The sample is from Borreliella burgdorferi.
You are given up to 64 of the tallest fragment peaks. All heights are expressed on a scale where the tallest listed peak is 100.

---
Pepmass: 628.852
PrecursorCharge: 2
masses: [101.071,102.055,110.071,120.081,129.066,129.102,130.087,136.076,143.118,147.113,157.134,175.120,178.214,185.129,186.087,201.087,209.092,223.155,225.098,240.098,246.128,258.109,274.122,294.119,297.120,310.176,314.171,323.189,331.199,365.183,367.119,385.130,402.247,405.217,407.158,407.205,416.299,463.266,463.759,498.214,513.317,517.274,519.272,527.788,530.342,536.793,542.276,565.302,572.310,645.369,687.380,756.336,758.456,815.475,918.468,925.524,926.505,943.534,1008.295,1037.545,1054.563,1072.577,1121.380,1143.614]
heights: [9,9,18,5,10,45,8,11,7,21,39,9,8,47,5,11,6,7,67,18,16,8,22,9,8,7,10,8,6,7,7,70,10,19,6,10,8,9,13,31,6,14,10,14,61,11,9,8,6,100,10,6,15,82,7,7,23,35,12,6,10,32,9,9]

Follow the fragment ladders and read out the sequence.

The neutral mass is 1255.689 Da for the 2+ precursor at m/z 628.852.

Take water plus a proton (19.018) as the start and read the y series from the C-terminus:
y1 147.113: +128.095 = K
y3 416.299: +269.186 = a mass that would fit L/I + R
y4 530.342: +114.043 = N
y5 645.369: +115.027 = maybe D
y6 758.456: +113.087 = L/I
y7 815.475: +57.019 = G
y8 943.534: +128.059 = Q
y9 1072.577: +129.043 = E
y10 1143.614: +71.037 = A
Last y ion to MH+: 113.08 = L/I

The b series is read from the N-terminus and starts from a proton (1.007):
b2 185.129: +184.122 = a mass that would fit A + L/I
b3 314.171: +129.042 = E

Combined: LAEQGL[gap 115.027]N[gap 269.186]K. These steps give only the mass of each gap. L = Leu or Ile.

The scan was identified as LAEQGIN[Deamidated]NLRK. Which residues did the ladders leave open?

115.027 = N[Deamidated] (calculated 115.027)
269.186 = LR (calculated 269.185)
Calculated mass 1255.688 Da; observed 1255.689 Da.

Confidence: 0.99
Fragment assignments: imm(Q) (101.071); imm(E) (102.055); y1-H2O (129.102); y1-NH3 (130.087); y1 (147.113); a2 (157.134); b2 (185.129); internal-QG (186.087); internal-AE (201.087); internal-EQ-H2O (240.098); internal-EQ (258.109); b3 (314.171); y5^2 (323.189); y3 (416.299); y8-NH3^2 (463.759); y4-NH3 (513.317); y9-H2O^2 (527.788); y4 (530.342); y9^2 (536.793); y10^2 (572.310); y5 (645.369); y6 (758.456); y7 (815.475); y8-NH3 (926.505); y8 (943.534); y9-H2O (1054.563); y9 (1072.577); y10 (1143.614)